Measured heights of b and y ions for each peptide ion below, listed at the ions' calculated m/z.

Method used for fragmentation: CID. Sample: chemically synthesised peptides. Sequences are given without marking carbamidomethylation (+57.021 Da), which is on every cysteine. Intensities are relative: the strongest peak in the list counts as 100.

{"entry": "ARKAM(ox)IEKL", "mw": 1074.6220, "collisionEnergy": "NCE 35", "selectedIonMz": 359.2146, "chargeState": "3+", "mass_to_charge": [132.102, 260.197, 344.202, 408.723, 472.771, 502.324, 816.440], "rel": [22, 6, 67, 22, 100, 11, 11], "ion": ["y1", "y2", "b6++", "b7++", "b8++", "y4", "b7"]}

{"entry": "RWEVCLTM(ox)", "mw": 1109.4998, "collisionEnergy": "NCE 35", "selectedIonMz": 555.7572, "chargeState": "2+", "mass_to_charge": [166.053, 267.101, 286.153, 343.188, 366.168, 380.185, 472.230, 473.234, 540.216, 571.299, 639.284, 731.329, 768.327, 844.413, 945.461], "rel": [21, 50, 1, 4, 1, 21, 23, 28, 57, 55, 13, 31, 3, 72, 100], "ion": ["y1", "y2", "b4++", "b2", "b5++", "y3", "b3", "b7++", "y4", "b4", "y5", "b5", "y6", "b6", "b7"]}

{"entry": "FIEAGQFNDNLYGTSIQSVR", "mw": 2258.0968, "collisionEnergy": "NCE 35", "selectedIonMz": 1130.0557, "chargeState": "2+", "mass_to_charge": [361.219, 461.239, 489.278, 518.261, 562.309, 602.362, 619.330, 646.320, 689.394, 790.442, 793.388, 807.400, 847.463, 871.429, 899.940, 907.431, 935.458, 999.979, 1010.527, 1022.458, 1056.521, 1123.611, 1136.501, 1237.654, 1249.585, 1352.680, 1412.648, 1466.723, 1469.670, 1570.717, 1613.792, 1657.749, 1741.850, 1770.833, 1798.872, 1869.909, 1898.892, 1985.924], "rel": [7, 3, 19, 2, 2, 11, 2, 4, 45, 18, 6, 1, 100, 3, 4, 6, 21, 18, 74, 19, 5, 9, 2, 28, 18, 18, 20, 30, 4, 7, 25, 2, 4, 4, 8, 3, 5, 1], "ion": ["y3", "b4", "y4", "b5", "y10++", "y5", "y11++", "b6", "y6", "y7", "b7", "y14++", "y8", "y15++", "y16++", "b8", "y17++", "y18++", "y9", "b9", "y19++", "y10", "b10", "y11", "b11", "y12", "b12", "y13", "b13", "b14", "y14", "b15", "y15", "b16", "y16", "y17", "b17", "b18"]}

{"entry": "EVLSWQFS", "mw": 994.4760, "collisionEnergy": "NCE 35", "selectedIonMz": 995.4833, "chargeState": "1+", "mass_to_charge": [342.202, 381.177, 429.234, 567.256, 615.314, 654.288, 743.372, 767.372, 890.441], "rel": [5, 5, 2, 8, 13, 28, 43, 45, 100], "ion": ["b3", "y3", "b4", "y4", "b5", "y5", "b6", "y6", "b7"]}